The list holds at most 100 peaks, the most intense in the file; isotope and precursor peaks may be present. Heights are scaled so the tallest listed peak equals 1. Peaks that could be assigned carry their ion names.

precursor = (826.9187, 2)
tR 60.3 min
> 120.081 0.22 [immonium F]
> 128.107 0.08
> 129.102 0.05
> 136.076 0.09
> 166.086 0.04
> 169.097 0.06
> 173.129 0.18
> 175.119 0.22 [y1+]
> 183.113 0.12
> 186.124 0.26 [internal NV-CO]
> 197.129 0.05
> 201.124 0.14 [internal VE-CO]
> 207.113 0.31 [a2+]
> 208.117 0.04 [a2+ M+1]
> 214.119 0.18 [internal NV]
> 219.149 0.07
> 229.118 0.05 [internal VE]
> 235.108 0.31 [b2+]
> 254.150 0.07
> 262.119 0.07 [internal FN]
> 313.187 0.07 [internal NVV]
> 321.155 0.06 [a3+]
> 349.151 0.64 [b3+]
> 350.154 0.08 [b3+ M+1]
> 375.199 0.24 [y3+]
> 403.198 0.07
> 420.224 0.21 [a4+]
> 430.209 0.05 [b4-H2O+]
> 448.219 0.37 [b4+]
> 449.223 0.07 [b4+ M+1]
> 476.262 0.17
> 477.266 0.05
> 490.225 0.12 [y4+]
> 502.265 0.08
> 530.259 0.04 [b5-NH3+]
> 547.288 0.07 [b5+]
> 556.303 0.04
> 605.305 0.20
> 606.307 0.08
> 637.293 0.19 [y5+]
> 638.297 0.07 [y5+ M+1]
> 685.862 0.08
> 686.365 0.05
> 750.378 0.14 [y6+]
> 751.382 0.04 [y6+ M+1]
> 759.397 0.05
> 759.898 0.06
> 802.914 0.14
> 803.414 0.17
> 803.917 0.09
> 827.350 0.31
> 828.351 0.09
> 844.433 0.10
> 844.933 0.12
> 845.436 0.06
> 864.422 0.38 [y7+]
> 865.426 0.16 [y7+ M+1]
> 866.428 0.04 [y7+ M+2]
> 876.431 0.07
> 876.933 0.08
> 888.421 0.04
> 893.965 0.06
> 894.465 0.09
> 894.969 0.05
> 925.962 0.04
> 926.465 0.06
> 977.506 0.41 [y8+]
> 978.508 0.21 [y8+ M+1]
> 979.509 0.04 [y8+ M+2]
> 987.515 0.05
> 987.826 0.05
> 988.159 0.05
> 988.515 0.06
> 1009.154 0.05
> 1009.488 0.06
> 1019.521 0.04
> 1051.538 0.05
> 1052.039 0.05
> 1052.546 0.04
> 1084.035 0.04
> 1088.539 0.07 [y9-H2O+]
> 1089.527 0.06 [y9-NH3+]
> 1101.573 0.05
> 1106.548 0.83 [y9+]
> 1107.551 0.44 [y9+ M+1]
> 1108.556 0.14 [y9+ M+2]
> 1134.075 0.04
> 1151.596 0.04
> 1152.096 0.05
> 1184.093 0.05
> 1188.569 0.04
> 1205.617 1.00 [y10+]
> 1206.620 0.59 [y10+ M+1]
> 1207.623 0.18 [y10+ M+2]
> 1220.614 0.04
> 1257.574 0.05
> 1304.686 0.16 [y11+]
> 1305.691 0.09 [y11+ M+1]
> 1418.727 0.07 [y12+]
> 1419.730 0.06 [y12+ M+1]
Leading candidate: SFNVVELNLFDAER (99%)
Chemical formula: C74H113N19O24
Calculated monoisotopic mass: 1651.8206 Da
Precursor error: +1.4 ppm
Bonds covered: 11 of 13
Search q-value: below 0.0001
Protein: histidine kinase (hoxJ, Q7WXU0)
Residues whose order the peaks leave open: S1-F2, A12-E13

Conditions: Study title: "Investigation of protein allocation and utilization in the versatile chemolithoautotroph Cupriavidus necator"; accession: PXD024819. This one is from Cupriavidus necator H16. Experimental condition: strain: H16 (DSM 428); genome: GCA_000009285.2; material: whole cells; setting: chemostat steady state; medium: minimal medium, ammonium limitation (fructose carbon source); dilution rate: 0.25 per hour. Digestion of the proteins employed trypsin. Spectra from Q Exactive HF, fragmentation method HCD.